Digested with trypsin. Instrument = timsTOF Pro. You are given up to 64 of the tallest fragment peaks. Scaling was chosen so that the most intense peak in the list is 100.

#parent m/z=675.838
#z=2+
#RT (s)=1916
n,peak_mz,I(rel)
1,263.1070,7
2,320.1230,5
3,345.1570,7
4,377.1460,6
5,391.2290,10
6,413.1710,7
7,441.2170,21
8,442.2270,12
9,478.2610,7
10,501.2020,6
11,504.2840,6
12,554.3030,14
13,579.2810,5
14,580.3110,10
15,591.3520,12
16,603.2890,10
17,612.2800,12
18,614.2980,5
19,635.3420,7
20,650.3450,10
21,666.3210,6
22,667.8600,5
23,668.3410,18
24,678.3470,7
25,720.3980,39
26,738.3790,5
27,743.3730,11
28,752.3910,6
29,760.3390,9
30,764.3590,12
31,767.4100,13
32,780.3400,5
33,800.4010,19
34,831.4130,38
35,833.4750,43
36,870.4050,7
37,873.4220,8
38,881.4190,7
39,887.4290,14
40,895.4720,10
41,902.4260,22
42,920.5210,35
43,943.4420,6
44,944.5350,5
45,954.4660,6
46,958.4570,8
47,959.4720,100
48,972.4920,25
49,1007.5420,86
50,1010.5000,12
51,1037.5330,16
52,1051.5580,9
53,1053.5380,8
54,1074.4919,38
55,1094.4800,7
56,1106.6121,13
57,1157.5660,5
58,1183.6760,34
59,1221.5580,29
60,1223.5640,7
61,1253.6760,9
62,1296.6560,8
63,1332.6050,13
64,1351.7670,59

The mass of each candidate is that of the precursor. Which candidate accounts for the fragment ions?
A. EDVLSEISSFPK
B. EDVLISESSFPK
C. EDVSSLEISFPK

Option: C; peptide: EDVSSLEISFPK.

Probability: 90%
Peak identities: y3+ (391.2290), b4-H2O+ (413.1710), y4+ (478.2610), y9++ (504.2840), y5+ (591.3520), y6+ (720.3980), b7+ (760.3390), y7+ (833.4750), b8+ (873.4220), y8+ (920.5210), y9+ (1007.5420), y10+ (1106.6121)
Probable co-eluting peptide: GAFDGAYNIFM[+15.9949]K (2+, m/z 675.32): y3+ (441.2170), y4+ (554.3030), y5+ (668.3410), y6+ (831.4130), y8+ (959.4720), y9+ (1074.4919), y10+ (1221.5580)